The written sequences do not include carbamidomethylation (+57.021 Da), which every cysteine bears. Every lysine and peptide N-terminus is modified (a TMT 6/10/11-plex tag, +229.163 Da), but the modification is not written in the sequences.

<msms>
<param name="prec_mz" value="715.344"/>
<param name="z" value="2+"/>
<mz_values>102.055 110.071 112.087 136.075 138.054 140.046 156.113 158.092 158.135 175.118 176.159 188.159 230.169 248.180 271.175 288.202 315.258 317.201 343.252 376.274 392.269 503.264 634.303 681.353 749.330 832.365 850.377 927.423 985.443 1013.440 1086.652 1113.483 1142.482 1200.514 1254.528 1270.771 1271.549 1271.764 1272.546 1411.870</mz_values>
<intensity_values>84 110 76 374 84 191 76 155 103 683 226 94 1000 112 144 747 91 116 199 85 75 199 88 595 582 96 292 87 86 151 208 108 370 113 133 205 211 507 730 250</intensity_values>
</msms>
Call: SGEMDTYELR - confident, 99%
Molecular formula: C57[13C]4H97N14[15N]O22S | Monoisotopic mass: 1428.6758 Da | Intensity explained: 61% | Bond coverage: 8 of 9 | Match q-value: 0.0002 | Protein's organism: Nematostella vectensis | Measured neutral mass: 1428.673 Da
Peak identities:
| m/z | ion |
|---|---|
| 175.118 | y1 |
| 288.202 | y2 |
| 681.353 | y5 |
| 927.423 | y7 |
| 1113.483 | y9 |
| 317.201 | b1 |
| 503.264 | b3 |
| 634.303 | b4 |
| 749.330 | b5 |
| 850.377 | b6 |
| 1013.440 | b7 |
| 1142.482 | b8 |
| 158.092 | y1-NH3 |
| 271.175 | y2-NH3 |
| 832.365 | b6-H2O |
| 985.443 | a7 |
| 102.055 | Imm-E |
| 112.087 | Imm-R-NH3 |
| 136.075 | Imm-Y |
| 230.169 | cleaved tag |

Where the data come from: In terms of species, the sample is from Nematostella vectensis. Sample conditions: material: decellularized mesoglea (extracellular matrix). The proteins were cleaved with trypsin. Instrument = Q Exactive.